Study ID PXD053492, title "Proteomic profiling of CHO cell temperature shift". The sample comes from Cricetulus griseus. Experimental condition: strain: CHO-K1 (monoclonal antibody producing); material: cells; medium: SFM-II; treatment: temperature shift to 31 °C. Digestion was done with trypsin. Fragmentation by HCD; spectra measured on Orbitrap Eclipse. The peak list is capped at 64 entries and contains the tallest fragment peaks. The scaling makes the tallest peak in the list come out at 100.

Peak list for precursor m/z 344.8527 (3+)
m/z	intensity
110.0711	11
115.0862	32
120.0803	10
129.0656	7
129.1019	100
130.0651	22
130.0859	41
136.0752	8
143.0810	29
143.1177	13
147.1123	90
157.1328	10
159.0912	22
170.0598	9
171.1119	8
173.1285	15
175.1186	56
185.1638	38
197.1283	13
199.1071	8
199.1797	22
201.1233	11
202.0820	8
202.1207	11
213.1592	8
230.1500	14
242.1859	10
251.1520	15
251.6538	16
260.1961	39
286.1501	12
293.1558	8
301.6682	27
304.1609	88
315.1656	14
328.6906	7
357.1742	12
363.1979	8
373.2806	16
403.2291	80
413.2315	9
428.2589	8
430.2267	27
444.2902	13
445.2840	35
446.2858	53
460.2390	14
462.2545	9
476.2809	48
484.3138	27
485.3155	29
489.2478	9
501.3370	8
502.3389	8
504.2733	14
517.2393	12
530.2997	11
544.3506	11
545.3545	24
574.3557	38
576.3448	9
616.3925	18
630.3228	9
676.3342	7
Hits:
1. LKDSWVER | firm
Modifications: none; Chemical formula: C46H73N13O14; Monoisotopic mass: 1031.5400 Da; Bond coverage: 6 of 7; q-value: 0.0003
Annotation: {"175.1186": "y1 +R", "304.1609": "y2 +E", "403.2291": "y3 +V", "202.1207": "y3++", "676.3342": "y5 +SW", "460.2390": "y7++ +KD", "242.1859": "b2 +LK", "630.3228": "b5 +DSW", "286.1501": "y2-H2O", "517.2393": "int KDSW", "159.0912": "imm(W)"}